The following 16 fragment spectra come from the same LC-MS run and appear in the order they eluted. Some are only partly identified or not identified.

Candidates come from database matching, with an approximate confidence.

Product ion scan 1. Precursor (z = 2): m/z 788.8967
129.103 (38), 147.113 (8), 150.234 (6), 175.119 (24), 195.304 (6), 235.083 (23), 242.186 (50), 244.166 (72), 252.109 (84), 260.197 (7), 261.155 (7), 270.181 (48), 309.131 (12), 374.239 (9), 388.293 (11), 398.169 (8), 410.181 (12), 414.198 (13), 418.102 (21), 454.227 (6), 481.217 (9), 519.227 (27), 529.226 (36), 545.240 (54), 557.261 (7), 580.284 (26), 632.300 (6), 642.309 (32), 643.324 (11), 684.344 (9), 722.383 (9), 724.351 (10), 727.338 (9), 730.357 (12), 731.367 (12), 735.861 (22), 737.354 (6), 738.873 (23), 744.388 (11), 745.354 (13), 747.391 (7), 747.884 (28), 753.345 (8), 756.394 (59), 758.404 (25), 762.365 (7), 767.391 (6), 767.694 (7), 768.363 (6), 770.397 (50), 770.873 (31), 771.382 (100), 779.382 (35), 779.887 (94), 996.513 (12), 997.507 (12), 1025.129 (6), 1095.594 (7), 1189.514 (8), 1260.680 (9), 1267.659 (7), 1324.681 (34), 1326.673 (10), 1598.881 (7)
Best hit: NHGTAVTSSM[Oxidation]ADKLK picked at isotope +1
Confidence: 99%
Mods: oxidation on M10
Formula: C64H110N20O24S
Explained intensity: 40%
Fragment assignments: 779.887 (parent-17^2+), 252.109 (b2), 756.394 (parent-64^2+), 242.186 (y2-18), 129.103 (y1-18), 779.382 (parent-18^2+), 1324.681 (y13), 580.284 (b6), 235.083 (b2-17), 731.367 (y14^2+), 996.513 (y9), 410.181 (b4), 309.131 (b3), 388.293 (y3), 481.217 (b5), 1260.680 (y13-64), 147.113 (y1), 260.197 (y2), 1267.659 (y12), 768.363 (b8)

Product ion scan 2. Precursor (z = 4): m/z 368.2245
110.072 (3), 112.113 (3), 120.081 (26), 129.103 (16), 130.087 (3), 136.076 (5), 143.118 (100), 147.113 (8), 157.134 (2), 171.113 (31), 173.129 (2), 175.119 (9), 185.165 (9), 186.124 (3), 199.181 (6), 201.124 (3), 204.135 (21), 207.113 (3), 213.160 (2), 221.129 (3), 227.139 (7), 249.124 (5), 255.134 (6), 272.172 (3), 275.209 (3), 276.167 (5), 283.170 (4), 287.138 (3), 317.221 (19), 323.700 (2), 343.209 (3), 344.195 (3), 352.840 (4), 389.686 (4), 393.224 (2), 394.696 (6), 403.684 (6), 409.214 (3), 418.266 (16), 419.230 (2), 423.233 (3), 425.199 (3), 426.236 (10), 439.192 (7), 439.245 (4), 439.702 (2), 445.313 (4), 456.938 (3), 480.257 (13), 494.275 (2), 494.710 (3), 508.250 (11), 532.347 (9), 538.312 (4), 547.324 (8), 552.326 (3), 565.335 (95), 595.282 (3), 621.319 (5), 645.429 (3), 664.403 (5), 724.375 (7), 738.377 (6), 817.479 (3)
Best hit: VGRPAGLGDLSGLKK picked at isotope +2
Confidence: 90%
Mods: none
Formula: C64H114N20O19
Explained intensity: 10%
Fragment assignments: 129.103 (a2), 532.347 (y5), 147.113 (y1), 445.313 (y4), 538.312 (b6), 456.938 (y14^3+), 130.087 (y1-17), 275.209 (y2), 645.429 (y6), 817.479 (y8), 393.224 (b4-17)

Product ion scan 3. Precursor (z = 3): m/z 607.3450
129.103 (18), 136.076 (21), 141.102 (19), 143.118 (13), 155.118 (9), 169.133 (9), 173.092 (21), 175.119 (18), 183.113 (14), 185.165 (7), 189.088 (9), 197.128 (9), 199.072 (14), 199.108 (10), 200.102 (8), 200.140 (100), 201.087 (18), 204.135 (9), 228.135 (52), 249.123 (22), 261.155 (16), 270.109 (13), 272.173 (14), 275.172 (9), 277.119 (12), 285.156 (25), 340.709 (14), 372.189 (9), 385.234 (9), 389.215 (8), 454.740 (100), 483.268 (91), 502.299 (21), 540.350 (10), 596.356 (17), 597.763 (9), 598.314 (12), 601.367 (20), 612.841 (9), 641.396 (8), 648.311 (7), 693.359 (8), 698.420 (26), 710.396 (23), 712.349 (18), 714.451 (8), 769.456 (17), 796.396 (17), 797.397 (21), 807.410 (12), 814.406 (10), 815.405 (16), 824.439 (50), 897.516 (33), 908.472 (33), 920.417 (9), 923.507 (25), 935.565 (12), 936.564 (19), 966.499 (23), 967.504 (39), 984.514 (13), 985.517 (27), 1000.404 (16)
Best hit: K[Carbamidomethyl]VAALTGAQVNNLPNPR
Confidence: 15%
Could also be: [Carbamidomethyl]-KVAALTGAQVNNLPNPR, probability 10%; another sequence or form, probability 75%
The fragments leave the site open.
Fragment assignments for the leading candidate: 483.268 (y4), 824.439 (y7), 897.516 (b9), 698.420 (b7), 923.507 (y8), 710.396 (y6), 175.119 (y1), 769.456 (b8), 596.356 (y5), 340.709 (b7-18^2+), 272.173 (y2), 807.410 (y7-17), 540.350 (b5), 385.234 (b8^2+), 612.841 (b12^2+), 641.396 (b6)

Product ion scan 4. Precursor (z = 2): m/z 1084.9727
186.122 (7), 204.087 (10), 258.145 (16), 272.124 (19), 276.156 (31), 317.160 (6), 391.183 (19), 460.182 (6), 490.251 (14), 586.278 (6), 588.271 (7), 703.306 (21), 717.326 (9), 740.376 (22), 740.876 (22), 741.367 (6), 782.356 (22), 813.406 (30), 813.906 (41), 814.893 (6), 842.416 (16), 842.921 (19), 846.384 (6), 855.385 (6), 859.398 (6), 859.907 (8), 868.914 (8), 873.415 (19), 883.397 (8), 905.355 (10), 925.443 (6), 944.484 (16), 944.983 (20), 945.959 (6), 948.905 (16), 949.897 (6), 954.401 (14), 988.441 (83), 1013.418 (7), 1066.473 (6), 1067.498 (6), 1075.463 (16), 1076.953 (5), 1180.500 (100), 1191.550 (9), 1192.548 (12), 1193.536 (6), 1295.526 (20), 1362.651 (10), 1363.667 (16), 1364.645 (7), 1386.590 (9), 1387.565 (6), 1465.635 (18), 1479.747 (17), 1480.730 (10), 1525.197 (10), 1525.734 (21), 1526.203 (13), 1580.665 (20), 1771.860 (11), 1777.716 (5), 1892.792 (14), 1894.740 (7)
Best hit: AAEMGKDGIDPEGDYEVDEK picked at isotope +1
Confidence: 99%
Mods: none
Formula: C90H138N22O38S
Explained intensity: 53%
Fragment assignments: 1180.500 (y10), 988.441 (b10), 276.156 (y2), 782.356 (y6), 703.306 (b7), 1295.526 (y11), 1580.665 (y14), 272.124 (b3), 873.415 (b9), 391.183 (y3), 1465.635 (y13), 258.145 (y2-18), 948.905 (y17^2+), 1075.463 (parent-18^2+), 490.251 (y4), 1892.792 (b18), 954.401 (y8), 1386.590 (b14), 883.397 (y16^2+), 588.271 (b6), 186.122 (int(GK)), 1013.418 (y18^2+), 460.182 (b5), 1067.498 (b11-18)

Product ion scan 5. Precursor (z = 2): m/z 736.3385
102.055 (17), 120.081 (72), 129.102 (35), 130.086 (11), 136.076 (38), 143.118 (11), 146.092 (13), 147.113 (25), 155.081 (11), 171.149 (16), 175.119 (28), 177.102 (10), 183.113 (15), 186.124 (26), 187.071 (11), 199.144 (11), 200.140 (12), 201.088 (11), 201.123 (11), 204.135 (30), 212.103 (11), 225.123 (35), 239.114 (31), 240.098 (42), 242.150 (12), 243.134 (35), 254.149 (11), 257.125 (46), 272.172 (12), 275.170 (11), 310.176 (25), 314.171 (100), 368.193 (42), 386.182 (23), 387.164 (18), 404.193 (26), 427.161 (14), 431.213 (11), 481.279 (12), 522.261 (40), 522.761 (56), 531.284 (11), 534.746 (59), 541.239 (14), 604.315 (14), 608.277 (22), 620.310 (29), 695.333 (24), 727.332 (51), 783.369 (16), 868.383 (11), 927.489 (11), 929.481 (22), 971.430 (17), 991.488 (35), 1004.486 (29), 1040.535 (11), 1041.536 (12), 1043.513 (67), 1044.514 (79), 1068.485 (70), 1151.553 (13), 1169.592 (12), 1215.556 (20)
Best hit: QQFPGMYPTM[Oxidation]AGK
Confidence: 90%
Mods: oxidation on M10
Formula: C65H98N16O19S2
Explained intensity: 47%
Specificity: one end was not made by the enzyme
Fragment assignments: 120.081 (F immonium), 1068.485 (y10), 534.746 (y10^2+), 727.332 (parent-18^2+), 257.125 (b2), 240.098 (b2-17), 136.076 (Y immonium), 129.102 (y1-18), 239.114 (b2-18), 204.135 (y2), 620.310 (y6), 1004.486 (y10-64), 404.193 (b3), 186.124 (y2-18), 147.113 (y1), 386.182 (b3-18), 608.277 (y11^2+), 1215.556 (y11), 387.164 (b3-17), 971.430 (y9), 783.369 (y7), 541.239 (b5-17), 1151.553 (y11-64), 130.086 (y1-17), 155.081 (int(PG)), 275.170 (y3)

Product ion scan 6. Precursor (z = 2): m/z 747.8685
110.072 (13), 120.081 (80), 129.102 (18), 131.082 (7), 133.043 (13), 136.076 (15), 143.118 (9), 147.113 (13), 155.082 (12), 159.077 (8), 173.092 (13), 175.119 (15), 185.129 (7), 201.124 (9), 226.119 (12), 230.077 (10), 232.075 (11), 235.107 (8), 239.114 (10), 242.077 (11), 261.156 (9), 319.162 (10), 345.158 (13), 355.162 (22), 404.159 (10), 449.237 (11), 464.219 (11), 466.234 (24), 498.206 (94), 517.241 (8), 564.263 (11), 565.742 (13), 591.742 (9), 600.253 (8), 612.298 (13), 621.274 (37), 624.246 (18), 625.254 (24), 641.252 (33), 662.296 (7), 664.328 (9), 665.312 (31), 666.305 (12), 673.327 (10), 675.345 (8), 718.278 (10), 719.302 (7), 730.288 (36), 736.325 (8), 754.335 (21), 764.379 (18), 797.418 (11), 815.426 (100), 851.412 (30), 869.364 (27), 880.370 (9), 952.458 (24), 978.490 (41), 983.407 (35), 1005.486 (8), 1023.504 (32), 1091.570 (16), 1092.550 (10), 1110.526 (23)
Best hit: ATAC[Carbamidomethyl]LYPTGLQN[Deamidated]GK
Confidence: 85%
Could also be: another sequence or form, probability 15%
Mods: carbamidomethylation on C4 and deamidation on N12
Formula: C64H103N17O22S
Explained intensity: 27%
Fragment assignments: 815.426 (y8), 978.490 (y9), 129.102 (y1-18), 1091.570 (y10), 136.076 (Y immonium), 147.113 (y1), 345.158 (int(AC[Carbamidomethyl]L)), 133.043 (C(cam) immonium), 612.298 (int(PTGLQN[Deamidated])), 173.092 (b2), 155.082 (b2-18), 226.119 (b3-18), 797.418 (y8-18), 404.159 (b4), 319.162 (y3), 517.241 (b5), 662.296 (b6-18)

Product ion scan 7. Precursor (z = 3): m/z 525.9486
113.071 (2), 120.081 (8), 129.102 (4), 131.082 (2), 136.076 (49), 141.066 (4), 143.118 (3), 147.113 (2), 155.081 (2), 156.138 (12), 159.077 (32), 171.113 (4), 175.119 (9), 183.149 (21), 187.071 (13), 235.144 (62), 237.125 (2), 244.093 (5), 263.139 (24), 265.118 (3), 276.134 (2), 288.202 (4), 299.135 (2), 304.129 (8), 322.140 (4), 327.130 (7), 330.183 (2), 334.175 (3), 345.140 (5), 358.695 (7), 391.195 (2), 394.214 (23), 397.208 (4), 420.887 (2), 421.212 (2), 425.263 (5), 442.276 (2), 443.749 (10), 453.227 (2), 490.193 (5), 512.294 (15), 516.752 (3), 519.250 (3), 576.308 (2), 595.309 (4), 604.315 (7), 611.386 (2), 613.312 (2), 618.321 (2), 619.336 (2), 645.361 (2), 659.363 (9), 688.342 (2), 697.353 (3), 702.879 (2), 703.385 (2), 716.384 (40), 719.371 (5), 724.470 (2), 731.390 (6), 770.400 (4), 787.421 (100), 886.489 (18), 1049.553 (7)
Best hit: no reliable match

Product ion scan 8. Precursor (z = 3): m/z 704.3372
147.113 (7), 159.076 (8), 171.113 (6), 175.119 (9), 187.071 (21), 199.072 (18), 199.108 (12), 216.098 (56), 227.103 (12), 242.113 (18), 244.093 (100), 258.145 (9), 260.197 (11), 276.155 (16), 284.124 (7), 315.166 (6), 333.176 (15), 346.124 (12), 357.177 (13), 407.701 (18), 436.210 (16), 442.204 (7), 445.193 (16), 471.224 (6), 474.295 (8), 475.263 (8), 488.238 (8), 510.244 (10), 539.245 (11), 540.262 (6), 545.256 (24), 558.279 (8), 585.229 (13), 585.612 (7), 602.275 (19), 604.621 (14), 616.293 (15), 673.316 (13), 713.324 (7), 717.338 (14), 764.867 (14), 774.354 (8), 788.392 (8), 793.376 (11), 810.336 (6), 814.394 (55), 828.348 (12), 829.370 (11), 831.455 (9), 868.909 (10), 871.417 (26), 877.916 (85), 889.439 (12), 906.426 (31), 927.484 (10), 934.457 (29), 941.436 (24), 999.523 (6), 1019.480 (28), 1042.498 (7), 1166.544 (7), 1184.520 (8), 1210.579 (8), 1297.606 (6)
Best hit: unknown

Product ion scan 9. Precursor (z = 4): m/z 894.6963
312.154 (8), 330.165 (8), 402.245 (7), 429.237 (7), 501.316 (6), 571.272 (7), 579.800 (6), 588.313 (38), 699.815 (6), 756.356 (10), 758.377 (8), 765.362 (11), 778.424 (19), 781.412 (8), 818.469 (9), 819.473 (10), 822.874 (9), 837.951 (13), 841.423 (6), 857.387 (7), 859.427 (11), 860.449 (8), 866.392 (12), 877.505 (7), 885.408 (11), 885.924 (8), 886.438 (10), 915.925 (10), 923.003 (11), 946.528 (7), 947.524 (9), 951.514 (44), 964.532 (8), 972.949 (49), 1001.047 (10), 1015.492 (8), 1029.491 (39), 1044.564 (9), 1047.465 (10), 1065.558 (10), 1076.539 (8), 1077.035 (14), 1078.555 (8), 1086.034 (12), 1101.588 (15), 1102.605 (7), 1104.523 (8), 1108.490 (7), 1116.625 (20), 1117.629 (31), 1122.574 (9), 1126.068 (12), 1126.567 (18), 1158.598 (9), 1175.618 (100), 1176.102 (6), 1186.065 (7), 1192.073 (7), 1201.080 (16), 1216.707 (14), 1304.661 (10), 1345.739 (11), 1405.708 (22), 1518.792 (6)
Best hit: RAAEYM[Oxidation]THAPNASIN[Deamidated]SVGGIITEPNSVNYVNLR
Confidence: 80%
Could also be: RAAEYM[Oxidation]THAPN[Deamidated]ASINSVGGIITEPNSVNYVNLR, probability 15%
The fragments leave the site open.
Fragment assignments for the leading candidate: 1175.618 (y10), 972.949 (b19^2+), 1029.491 (b20^2+), 588.313 (y10^2+), 1405.708 (y12), 778.424 (y6), 1201.080 (b23^2+), 1077.035 (b21-18^2+), 1086.034 (b21^2+), 866.392 (b16^2+), 923.003 (y17^2+), 765.362 (b14^2+), 1047.465 (b9), 756.356 (b14-18^2+), 1304.661 (y11), 915.925 (b17^2+), 1158.598 (y10-17), 822.874 (b15^2+), 964.532 (y8), 1078.555 (y9), 1192.073 (b23-18^2+), 402.245 (y3), 857.387 (b16-18^2+), 501.316 (y4), 579.800 (y10-17^2+), 1518.792 (y13), 699.815 (b13-18^2+)

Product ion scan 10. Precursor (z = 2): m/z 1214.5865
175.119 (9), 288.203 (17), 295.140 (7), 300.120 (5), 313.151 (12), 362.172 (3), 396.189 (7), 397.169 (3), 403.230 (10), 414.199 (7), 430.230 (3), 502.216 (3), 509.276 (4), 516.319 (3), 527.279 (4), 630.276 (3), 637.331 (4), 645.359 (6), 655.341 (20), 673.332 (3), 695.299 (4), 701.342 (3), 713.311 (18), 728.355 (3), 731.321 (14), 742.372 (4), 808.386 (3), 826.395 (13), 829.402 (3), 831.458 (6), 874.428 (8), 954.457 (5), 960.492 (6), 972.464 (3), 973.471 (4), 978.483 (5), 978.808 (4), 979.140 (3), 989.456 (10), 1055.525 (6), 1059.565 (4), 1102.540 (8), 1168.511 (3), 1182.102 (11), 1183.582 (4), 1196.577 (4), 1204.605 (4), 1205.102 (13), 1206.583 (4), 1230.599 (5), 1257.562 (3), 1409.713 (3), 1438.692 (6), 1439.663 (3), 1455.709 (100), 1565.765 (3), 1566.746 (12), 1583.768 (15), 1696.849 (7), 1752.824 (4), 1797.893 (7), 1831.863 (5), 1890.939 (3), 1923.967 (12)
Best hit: FVDVTISGADFTDVPM[Oxidation]RGDQLK picked at isotope +1
Confidence: 50%
Could also be: EC[Carbamidomethyl]PMRFVAYDLLERSGTDIR, probability 15%; another sequence or form, probability 35%
More than one sequence is compatible with the scan.
Fragment assignments for the leading candidate: 1205.102 (parent-18^2+), 1182.102 (parent-64^2+), 960.492 (y8), 954.457 (b18-17^2+), 1752.824 (y16), 1059.565 (y9), 362.172 (b3)

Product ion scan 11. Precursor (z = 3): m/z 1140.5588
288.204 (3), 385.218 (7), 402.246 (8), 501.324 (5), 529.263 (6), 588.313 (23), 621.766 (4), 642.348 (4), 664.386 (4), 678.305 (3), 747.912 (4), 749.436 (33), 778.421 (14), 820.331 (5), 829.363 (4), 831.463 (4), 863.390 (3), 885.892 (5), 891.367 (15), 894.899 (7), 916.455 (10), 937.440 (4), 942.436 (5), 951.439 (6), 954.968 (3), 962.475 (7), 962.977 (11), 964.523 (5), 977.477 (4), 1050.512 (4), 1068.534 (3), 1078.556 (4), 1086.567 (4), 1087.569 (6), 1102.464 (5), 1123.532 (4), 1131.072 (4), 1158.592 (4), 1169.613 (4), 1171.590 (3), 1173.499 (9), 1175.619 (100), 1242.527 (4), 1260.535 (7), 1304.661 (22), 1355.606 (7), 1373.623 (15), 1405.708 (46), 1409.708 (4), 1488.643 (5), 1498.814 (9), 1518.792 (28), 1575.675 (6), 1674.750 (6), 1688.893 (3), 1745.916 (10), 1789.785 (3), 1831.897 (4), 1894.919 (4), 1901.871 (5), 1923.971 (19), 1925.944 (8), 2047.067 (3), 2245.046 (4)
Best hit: AAEYM[Oxidation]THAPNASIN[Deamidated]SVGGIITEPNSVNYVNLR
Confidence: 95%
Mods: oxidation on M5 and deamidation on N14
Formula: C147H231N41O51S
Explained intensity: 68%
Fragment assignments: 1175.619 (y10), 1405.708 (y12), 1518.792 (y13), 588.313 (y10^2+), 1304.661 (y11), 891.367 (b8), 1373.623 (b13), 778.421 (y6), 1745.916 (y16), 1173.499 (b11), 402.246 (y3), 894.899 (b18^2+), 1355.606 (b13-18), 385.218 (y3-17), 1260.535 (b12), 951.439 (b19^2+), 1575.675 (b15), 1674.750 (b16), 885.892 (b18-18^2+), 964.523 (y8), 1901.871 (b19), 1102.464 (b10), 942.436 (b19-18^2+), 1488.643 (b14), 820.331 (b7), 1158.592 (y10-17), 621.766 (b12-18^2+), 1242.527 (b12-18), 1078.556 (y9), 2245.046 (b22), 829.363 (b16-17^2+), 288.204 (y2), 1688.893 (y15), 678.305 (b13-18^2+)

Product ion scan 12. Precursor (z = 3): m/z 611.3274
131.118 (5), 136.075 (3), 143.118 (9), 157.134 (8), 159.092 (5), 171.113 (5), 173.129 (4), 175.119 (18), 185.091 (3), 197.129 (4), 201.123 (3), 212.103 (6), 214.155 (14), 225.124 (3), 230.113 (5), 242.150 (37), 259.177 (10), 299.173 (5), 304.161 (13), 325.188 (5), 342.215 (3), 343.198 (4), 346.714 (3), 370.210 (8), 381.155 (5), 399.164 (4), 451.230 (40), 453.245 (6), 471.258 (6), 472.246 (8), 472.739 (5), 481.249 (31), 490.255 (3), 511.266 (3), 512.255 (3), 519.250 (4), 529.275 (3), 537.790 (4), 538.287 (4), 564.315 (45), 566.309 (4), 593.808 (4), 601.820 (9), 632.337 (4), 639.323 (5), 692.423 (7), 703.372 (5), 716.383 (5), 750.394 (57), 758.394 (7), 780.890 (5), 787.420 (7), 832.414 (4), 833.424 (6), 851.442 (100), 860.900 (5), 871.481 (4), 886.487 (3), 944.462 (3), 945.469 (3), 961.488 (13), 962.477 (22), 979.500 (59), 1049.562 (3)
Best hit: RGWSASLLQEALDQTR picked at isotope +1
Confidence: 60%
Could also be: another sequence or form, probability 40%
Fragment assignments: 175.119 (y1), 758.394 (b7), 833.424 (y7 M+1), 159.092 (W immonium), 716.383 (y13^2+), 703.372 (y6), 871.481 (b8), 832.414 (y7), 632.337 (y5), 519.250 (y4)

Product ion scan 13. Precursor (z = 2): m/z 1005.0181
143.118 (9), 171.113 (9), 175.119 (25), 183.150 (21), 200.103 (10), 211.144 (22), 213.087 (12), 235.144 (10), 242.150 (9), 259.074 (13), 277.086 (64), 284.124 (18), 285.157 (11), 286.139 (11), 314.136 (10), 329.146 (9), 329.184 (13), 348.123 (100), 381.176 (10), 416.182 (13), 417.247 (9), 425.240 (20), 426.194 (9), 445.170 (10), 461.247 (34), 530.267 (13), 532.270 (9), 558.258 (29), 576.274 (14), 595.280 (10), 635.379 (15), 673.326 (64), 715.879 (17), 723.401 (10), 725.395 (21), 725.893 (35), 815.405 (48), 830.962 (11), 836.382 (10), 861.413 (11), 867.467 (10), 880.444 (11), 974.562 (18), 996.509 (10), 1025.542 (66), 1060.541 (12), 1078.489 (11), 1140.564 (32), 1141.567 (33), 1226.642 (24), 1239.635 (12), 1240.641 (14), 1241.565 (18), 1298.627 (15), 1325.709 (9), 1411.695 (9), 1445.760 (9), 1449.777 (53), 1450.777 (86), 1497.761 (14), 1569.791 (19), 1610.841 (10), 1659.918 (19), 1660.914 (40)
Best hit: M[Oxidation]EAPLPLVDPLPWDAQAK picked at isotope +2
Confidence: 99%
Mods: oxidation on M1
Formula: C92H143N21O27S
Explained intensity: 60%
Fragment assignments: 348.123 (b3), 1450.777 (y13 M+1), 1025.542 (y9), 277.086 (b2), 1449.777 (y13), 815.405 (y7), 1660.914 (y15 M+1), 725.893 (y13^2+ M+1), 1141.567 (y10 M+1), 1140.564 (y10), 558.258 (b5), 725.395 (y13^2+), 425.240 (int(PLVD)), 1659.918 (y15), 284.124 (b3-64), 635.379 (int(PLPLVD)), 1240.641 (y11 M+1), 329.184 (y3-17), 259.074 (b2-18), 530.267 (a5), 1239.635 (y11), 213.087 (b2-64), 381.176 (b4-64), 445.170 (b4), 867.467 (b8), 417.247 (y4), 532.270 (y5)

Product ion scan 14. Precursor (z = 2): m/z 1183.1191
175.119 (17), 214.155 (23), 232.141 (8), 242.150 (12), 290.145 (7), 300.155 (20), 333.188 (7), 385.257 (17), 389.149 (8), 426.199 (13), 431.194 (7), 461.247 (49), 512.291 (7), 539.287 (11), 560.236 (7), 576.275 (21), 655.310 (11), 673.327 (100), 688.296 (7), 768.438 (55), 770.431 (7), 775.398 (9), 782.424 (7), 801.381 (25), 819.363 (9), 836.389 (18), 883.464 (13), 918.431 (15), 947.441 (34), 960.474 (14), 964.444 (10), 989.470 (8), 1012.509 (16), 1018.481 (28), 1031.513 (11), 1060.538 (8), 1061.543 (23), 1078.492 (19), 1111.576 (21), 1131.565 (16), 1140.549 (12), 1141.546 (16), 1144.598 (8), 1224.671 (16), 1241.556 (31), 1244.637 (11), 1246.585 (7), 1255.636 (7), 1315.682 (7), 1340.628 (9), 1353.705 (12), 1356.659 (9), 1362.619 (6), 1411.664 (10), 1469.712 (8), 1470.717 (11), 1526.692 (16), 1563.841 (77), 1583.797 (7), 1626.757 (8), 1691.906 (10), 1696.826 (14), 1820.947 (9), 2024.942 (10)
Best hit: IGELMEQPLEIVEDPNATPLR picked at isotope +1
Confidence: 98%
Mods: none
Formula: C103H170N26O35S
Explained intensity: 42%
Fragment assignments: 673.327 (b6), 1563.841 (y14), 768.438 (y7), 801.381 (b7), 1111.576 (y10), 300.155 (b3), 175.119 (y1), 385.257 (y3), 1224.671 (y11), 1012.509 (y9), 883.464 (y8), 1353.705 (y12), 655.310 (b6-18), 1691.906 (y15), 1820.947 (y16), 389.149 (int(MEQ)), 782.424 (y14^2+), 431.194 (int(GELM))

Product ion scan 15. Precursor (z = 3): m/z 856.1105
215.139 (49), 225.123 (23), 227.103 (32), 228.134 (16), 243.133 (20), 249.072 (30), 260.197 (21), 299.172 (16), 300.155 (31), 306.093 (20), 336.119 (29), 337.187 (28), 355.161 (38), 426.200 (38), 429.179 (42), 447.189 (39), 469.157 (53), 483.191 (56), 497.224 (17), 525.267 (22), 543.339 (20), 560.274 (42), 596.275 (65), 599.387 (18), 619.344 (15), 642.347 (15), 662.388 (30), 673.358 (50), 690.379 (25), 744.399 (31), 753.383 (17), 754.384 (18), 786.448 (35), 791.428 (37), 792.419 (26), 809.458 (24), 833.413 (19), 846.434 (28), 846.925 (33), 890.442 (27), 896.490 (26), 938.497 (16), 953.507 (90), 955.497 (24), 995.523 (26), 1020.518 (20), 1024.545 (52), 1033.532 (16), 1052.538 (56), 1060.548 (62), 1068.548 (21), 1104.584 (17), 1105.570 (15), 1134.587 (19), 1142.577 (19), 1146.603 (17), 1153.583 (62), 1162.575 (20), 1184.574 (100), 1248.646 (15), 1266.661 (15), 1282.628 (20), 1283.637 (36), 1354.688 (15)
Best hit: LDM[Oxidation]ALLLAPEQAVC[Carbamidomethyl]AGSFTTSVVR picked at isotope +1
Confidence: 99%
Mods: oxidation on M3 and carbamidomethylation on C14
Formula: C111H185N29O36S2
Explained intensity: 40%
Fragment assignments: 1184.574 (y11), 953.507 (y9), 1024.545 (y10), 673.358 (b6), 429.179 (b4-18), 560.274 (b5), 447.189 (b4), 355.161 (int(PEQ)), 426.200 (int(APEQ)), 791.428 (y7-18), 1283.637 (y12), 786.448 (b7), 662.388 (y6), 890.442 (y17^2+), 792.419 (y7-17), 896.490 (y8), 809.458 (y7), 525.267 (int(PEQAV)), 299.172 (int(QAV)), 1354.688 (y13)

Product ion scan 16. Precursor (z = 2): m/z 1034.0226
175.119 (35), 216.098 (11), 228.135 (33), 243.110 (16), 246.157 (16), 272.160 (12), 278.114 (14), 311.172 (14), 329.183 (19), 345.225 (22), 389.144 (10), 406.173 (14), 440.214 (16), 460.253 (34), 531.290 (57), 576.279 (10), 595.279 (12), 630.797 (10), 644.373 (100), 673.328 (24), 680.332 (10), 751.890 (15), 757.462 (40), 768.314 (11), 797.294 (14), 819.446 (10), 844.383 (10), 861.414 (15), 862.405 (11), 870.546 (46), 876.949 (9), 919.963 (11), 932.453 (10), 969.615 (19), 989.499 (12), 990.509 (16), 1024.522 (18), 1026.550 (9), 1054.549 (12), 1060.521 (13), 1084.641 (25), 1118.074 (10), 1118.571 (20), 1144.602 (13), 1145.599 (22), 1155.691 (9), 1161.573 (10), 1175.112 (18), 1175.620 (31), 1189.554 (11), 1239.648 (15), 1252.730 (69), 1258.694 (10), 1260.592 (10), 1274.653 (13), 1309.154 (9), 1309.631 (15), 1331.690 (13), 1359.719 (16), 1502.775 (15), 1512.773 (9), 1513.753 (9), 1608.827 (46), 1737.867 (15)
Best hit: NYISSVQ[Deamidated]ITAAETVGVEER
Confidence: 55%
Could also be: NYISSVQITAAETVGVEER picked at isotope +1, probability 10%; another sequence or form, probability 35%
A deamidated peptide is hard to tell from a heavier isotope of the unmodified one.
Fragment assignments for the leading candidate: 175.119 (y1), 1502.775 (y14), 751.890 (y14^2+), 278.114 (b2), 1274.653 (y12), 1060.521 (y10), 989.499 (y9), 1161.573 (y11)

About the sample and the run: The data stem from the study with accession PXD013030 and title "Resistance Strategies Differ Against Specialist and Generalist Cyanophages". Sample details: organism: Synechococcus; treatment: cyanophage infection. Enzymatic digestion was performed using trypsin. Fragmentation by HCD; spectra measured on Q Exactive.